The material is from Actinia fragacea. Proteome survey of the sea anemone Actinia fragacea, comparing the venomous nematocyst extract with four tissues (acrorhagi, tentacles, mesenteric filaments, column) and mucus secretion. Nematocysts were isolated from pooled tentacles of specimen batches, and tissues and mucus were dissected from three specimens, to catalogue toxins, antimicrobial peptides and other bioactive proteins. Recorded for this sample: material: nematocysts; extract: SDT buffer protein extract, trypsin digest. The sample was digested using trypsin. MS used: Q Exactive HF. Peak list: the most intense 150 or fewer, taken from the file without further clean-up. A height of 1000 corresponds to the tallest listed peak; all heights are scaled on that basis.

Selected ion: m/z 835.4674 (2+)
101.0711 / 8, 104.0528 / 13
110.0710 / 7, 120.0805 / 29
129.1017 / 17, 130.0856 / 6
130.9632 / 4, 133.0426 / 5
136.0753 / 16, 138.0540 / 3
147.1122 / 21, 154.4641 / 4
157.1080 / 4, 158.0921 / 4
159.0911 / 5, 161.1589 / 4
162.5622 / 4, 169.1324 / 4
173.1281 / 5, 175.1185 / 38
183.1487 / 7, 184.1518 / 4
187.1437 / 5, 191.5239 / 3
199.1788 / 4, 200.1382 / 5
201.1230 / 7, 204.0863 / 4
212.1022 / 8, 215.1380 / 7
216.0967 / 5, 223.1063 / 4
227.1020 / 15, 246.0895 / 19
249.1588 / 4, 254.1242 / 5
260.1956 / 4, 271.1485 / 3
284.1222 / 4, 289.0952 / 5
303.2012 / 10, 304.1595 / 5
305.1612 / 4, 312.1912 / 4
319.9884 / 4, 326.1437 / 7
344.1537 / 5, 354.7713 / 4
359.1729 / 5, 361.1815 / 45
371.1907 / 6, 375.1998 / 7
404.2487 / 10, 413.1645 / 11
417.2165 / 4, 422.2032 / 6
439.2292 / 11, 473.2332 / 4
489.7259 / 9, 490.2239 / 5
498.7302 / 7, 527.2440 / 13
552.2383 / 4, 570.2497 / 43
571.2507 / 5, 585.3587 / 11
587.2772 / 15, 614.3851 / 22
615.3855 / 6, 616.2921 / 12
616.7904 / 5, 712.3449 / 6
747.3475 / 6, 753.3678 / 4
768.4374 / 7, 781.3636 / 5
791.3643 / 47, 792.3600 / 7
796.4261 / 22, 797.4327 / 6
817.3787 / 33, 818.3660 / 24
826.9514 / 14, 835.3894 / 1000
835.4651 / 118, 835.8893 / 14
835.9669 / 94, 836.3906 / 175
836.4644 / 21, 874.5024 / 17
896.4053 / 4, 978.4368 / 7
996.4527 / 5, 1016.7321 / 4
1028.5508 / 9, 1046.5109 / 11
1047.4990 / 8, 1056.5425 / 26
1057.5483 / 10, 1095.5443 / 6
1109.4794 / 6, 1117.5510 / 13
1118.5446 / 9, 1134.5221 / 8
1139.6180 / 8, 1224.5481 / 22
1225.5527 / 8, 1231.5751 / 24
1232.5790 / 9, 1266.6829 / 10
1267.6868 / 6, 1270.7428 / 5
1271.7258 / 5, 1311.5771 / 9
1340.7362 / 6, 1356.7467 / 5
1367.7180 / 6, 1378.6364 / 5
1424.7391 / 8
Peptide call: NREPISVPYPLTGVK
Estimated confidence: 99%
Formula: C76H124N20O22
Calculated monoisotopic mass: 1668.9199 Da
Error: +0.2 ppm
Cleavages seen: 8 of 14
Measured neutral mass: 1668.920 Da
Residues whose order the peaks leave open: N1-R2, P4-V7, P8-Y9, P10-L11
Peak annotations:
| m/z | ion |
|---|---|
| 147.11 | y1 |
| 303.20 | y3 |
| 404.25 | y4 |
| 614.39 | y6 |
| 874.50 | y8 |
| 1270.74 | y12 |
| 271.15 | b2 |
| 796.43 | b7 |
| 1056.54 | b9 |
| 1266.68 | b11 |
| 1367.72 | b12 |
| 1424.74 | b13 |
| 129.10 | y1-H2O |
| 130.09 | y1-NH3 |
| 254.12 | b2-NH3 |
| 768.44 | a7 |
| 1028.55 | a9 |
| 826.95 | p-NH3++ |
| 835.47 | p++ |
| 312.19 | internal PLT |
| 136.08 | imm Y |
| 615.39 | y6 M+1 |
| 797.43 | b7 M+1 |
| 835.97 | p++ M+1 |
| 836.46 | p++ M+2 |
| 1057.55 | b9 M+1 |
| 1267.69 | b11 M+1 |